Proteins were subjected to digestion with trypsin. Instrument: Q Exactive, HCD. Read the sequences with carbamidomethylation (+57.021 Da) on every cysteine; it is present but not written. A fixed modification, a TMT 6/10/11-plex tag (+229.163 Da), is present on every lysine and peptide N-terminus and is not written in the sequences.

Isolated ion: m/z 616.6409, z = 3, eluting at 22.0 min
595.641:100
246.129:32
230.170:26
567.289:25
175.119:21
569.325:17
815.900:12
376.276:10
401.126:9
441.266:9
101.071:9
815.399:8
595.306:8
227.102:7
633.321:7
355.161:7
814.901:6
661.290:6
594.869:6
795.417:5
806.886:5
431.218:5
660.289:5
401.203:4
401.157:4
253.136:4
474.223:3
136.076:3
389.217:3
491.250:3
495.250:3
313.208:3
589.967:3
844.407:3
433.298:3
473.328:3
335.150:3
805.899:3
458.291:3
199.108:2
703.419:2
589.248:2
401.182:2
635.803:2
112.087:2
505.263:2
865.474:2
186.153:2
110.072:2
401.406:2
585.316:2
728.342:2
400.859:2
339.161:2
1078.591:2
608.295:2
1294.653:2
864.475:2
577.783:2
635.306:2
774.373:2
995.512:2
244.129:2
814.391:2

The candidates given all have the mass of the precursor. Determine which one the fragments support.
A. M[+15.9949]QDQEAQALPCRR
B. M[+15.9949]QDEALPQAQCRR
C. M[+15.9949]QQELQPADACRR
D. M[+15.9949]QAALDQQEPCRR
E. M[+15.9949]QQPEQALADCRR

Select E (M[+15.9949]QQPEQALADCRR). Matched b and y ion counts: 4 for A, 4 for B, 7 for C, 4 for D and 9 for E.

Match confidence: 0.99
Fragment assignments: 175.119 y1 | 491.250 y3 | 246.129 y3^2 | 339.161 y5^2 | 431.218 y7^2 | 495.250 y8^2 | 608.295 y10^2 | 505.263 b2 | 633.321 b3 | 313.208 y2-18 | 474.223 y3-17 | 589.248 y4-17 | 660.289 y5-17 | 844.407 y7-17 | 441.266 b2-64 | 569.325 b3-64 | 795.417 b5-64 | 595.306 precursor-64^3 | 355.161 QPE internal | 101.071 imm(Q) | 112.087 imm(R-17) | 230.170 tag ion